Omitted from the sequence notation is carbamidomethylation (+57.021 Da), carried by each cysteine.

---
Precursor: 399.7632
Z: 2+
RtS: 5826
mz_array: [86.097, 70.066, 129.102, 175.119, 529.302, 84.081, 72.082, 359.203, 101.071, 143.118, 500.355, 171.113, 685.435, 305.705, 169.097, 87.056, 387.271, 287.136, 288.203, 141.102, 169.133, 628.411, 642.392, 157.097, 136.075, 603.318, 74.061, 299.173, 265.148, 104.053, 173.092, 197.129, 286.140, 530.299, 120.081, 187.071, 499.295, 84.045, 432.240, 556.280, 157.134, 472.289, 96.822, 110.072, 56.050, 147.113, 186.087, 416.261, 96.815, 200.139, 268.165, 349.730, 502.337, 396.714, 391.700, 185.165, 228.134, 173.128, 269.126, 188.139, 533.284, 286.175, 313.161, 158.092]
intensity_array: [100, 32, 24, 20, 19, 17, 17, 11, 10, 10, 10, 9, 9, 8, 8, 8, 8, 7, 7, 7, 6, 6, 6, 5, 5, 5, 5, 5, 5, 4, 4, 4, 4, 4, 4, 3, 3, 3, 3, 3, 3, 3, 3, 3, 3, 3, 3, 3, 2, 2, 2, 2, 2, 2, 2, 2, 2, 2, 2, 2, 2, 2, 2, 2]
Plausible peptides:
- LGQIVLR	very strong
PTMs: none
Calculated monoisotopic mass: 797.5123 Da
Share of listed intensity explained: 45%
Bonds covered: 6 of 6
Observed mass: 797.512 Da
Residues the ladder does not order: none
Fragment assignments:
  175.12 y1
  288.20 y2
  387.27 y3
  500.36 y4
  628.41 y5
  685.44 y6
  171.11 b2
  299.17 b3
  158.09 y1-NH3
  143.12 a2
  186.09 internal GQ
  72.08 imm(V)
  84.05 imm(Q-NH3)
  86.10 imm(L/I)
  101.07 imm(Q)

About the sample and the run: Conditions of this sample: organism: Synechococcus; treatment: uninfected. Digestion enzyme: trypsin. MS instrument: Q Exactive | fragmentation: HCD.